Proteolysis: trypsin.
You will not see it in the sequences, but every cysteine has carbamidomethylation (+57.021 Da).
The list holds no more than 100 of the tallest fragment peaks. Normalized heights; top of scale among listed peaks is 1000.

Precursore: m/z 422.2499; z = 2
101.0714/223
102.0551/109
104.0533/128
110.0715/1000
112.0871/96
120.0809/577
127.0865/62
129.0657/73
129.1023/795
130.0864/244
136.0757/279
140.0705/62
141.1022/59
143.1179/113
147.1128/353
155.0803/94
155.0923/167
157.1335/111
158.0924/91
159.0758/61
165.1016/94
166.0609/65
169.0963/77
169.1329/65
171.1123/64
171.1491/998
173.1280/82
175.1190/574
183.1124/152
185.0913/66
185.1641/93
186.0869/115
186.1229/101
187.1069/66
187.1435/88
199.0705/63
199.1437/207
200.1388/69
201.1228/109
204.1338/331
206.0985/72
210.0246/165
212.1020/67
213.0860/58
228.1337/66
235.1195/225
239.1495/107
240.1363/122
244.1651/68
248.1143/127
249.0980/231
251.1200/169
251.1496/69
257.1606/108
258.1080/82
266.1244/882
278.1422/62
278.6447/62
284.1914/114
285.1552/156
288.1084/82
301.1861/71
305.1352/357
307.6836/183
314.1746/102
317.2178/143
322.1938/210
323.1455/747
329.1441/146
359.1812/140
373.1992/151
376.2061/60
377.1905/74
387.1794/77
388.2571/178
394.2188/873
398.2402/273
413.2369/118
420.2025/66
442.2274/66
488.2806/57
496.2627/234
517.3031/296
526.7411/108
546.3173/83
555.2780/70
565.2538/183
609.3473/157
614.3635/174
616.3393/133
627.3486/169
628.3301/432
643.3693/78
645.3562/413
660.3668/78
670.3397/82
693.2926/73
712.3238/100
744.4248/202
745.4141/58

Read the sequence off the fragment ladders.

The precursor's neutral mass is 842.485 Da, given m/z 422.2499 and charge 2+.

y series read C-terminus first; origin at water plus a proton (19.018):
y1 147.1128: +128.0950 = K
y2 204.1338: +57.0210 = G
y3 317.2178: +113.0840 = L/I
y4 388.2571: +71.0393 = A
y5 517.3031: +129.0460 = E
y6 645.3562: +128.0531 = Q
y7 744.4248: +99.0686 = V
From the end of the y ladder to the whole peptide (MH+): 99.07 = V

This spectrum was matched to VVQEALGK, which has a computed mass of 842.486 Da. Telling L from I takes more than these masses.

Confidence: 99%
Annotation: 171.1491 (a2) | 129.1023 (y1-18) | 628.3301 (y6-17) | 645.3562 (y6) | 147.1128 (y1) | 204.1338 (y2) | 517.3031 (y5) | 130.0864 (y1-17) | 101.0714 (Q immonium) | 199.1437 (b2) | 744.4248 (y7) | 388.2571 (y4) | 627.3486 (y6-18) | 329.1441 (internal-QEA) | 317.2178 (y3) | 102.0551 (E immonium) | 314.1746 (y6-18(2+)) | 186.1229 (y2-18) | 442.2274 (internal-QEAL) | 187.1069 (y2-17)